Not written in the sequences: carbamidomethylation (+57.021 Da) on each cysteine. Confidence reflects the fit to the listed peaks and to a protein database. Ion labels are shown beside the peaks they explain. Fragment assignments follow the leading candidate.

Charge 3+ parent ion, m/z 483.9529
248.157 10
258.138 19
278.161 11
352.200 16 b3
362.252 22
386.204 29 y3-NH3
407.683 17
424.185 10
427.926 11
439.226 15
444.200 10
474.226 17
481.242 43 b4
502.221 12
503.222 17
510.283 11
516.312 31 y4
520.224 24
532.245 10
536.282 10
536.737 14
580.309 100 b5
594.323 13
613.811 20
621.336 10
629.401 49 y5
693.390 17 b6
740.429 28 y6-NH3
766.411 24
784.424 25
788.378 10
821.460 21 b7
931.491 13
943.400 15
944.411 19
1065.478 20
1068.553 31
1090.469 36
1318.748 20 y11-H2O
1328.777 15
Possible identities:
1. LTHEVLQLIQQK: almost certain
Mass error: +1.2 ppm; Share of listed intensity explained: 42%; Precursor neutral mass: 1448.837 Da

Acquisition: Sample origin: Homo sapiens. Cleaved with trypsin. Instrument | timsTOF Pro. Fragments with a clear isotope pattern were recalculated as singly charged ions.